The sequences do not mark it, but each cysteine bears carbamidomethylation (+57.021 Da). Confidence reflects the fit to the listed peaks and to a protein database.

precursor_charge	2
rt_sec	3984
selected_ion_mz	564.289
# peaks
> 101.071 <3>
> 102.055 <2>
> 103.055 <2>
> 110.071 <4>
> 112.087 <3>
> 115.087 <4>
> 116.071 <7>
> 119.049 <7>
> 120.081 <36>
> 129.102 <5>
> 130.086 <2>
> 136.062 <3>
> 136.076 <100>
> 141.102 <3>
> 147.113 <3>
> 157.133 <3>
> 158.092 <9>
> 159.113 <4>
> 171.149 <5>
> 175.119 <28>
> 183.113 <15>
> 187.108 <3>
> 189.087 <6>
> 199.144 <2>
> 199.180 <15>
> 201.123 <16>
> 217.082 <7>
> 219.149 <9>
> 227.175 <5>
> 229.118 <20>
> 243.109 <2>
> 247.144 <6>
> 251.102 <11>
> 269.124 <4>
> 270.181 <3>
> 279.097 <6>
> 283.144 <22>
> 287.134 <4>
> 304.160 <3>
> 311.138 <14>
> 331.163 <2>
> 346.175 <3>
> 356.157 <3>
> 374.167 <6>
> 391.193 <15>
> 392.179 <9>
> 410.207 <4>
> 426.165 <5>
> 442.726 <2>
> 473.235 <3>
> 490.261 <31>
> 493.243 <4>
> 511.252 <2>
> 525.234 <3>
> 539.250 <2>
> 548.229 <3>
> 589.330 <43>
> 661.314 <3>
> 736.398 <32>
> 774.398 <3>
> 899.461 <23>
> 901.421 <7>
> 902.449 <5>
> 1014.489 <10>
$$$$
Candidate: LDYFVVSER (0.99)
Calculated monoisotopic mass: 1126.5659 Da; Share of listed intensity explained: 80%; Backbone bonds with an ion: 8 of 8; Protein: exodeoxyribonuclease III (bma-exo-3, A0A0I9N3J3); Protein positions: 310-318; Residues the ladder does not order: none
Annotation:
* 102.055 = imm(E)
* 112.087 = imm(R-NH3)
* 120.081 = imm(F)
* 136.076 = imm(Y)
* 158.092 = y1-NH3
* 159.113 = VS-CO internal
* 171.149 = VV-CO internal
* 175.119 = y1
* 187.108 = VS internal
* 189.087 = SE-CO internal
* 199.144 = VV internal
* 201.123 = a2
* 217.082 = SE internal
* 219.149 = FV-CO internal
* 229.118 = b2
* 247.144 = FV internal
* 251.102 = DY-CO internal
* 279.097 = DY internal
* 283.144 = YF-CO internal
* 287.134 = y2-NH3
* 304.160 = y2
* 311.138 = YF internal
* 374.167 = b3-H2O
* 391.193 = y3
* 392.179 = b3
* 410.207 = YFV internal
* 426.165 = DYF internal
* 473.235 = y4-NH3
* 490.261 = y4
* 511.252 = a4
* 525.234 = DYFV internal
* 539.250 = b4
* 589.330 = y5
* 736.398 = y6
* 899.461 = y7
* 1014.489 = y8

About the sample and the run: Origin (species): Brugia malayi. Sample details: material: microfilariae; time: microfilariae; treatment: PNGase F deglycosylation in 18O water; extract: total tryptic peptides (no enrichment). enzyme=trypsin. Mass spectrometer: Q Exactive. Fragmentation method: HCD.